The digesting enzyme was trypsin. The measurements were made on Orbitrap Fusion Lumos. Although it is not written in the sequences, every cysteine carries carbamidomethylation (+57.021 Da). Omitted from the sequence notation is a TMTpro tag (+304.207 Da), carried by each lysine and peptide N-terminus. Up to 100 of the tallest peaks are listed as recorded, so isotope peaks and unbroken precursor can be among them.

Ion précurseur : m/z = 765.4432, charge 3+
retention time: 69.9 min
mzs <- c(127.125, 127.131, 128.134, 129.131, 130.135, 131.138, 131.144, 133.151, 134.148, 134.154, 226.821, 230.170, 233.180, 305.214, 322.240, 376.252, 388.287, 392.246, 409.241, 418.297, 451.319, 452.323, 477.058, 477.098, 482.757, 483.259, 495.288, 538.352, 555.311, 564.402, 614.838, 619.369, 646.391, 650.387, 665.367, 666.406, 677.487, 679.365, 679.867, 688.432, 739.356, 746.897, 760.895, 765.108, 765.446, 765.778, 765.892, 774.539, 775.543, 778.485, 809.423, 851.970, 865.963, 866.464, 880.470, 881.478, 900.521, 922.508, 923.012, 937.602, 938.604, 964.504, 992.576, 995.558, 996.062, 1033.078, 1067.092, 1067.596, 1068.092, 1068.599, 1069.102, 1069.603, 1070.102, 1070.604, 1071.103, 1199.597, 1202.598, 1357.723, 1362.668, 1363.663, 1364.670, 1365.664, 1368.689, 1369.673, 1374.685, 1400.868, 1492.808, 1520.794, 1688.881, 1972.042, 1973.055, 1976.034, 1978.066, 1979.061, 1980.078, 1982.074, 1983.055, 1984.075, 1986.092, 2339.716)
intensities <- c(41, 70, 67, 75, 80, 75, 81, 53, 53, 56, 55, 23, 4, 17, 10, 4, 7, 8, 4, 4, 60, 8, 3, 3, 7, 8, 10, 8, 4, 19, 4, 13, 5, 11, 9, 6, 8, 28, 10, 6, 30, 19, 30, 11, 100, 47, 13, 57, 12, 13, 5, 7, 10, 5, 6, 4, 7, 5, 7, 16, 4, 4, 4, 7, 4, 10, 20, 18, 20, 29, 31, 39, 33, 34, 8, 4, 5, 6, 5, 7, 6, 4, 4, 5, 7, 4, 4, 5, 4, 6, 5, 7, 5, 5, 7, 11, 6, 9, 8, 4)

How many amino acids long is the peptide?
11 residues in total.

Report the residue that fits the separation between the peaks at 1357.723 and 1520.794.
A residue mass of 163.063, that of tyrosine (Y), matches the observed gap of 163.071.

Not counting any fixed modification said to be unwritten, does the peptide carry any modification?
Yes: oxidation to kynurenine on W1.

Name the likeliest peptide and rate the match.
W[Trp->Kynurenin]EDGKEYPLIK - 90%

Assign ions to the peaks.
ion	m/z
y1	451.319
y2	564.402
y3	677.487
y4	774.539
y5	937.602
y8^2	778.485
y10^2	900.521
b1	495.288
b3	739.356
b5^2	614.838
b6	1357.723
b6^2	679.365
b7	1520.794
b7^2	760.895
b8^2	809.423
b9^2	865.963
b10^2	922.508
precursor^3	765.446
internal GKE	619.369
whole tag	305.214
tag reporter	127.125
tag reporter	127.131
tag reporter	128.134
tag reporter	129.131
tag reporter	130.135
tag reporter	131.138
tag reporter	131.144
tag reporter	133.151
tag reporter	134.148
tag reporter	134.154
y1 13C	452.323
b6^2 13C	679.867
precursor^3 13C	765.778
y4 13C	775.543
b9^2 13C	866.464
b10^2 13C	923.012
y5 13C	938.604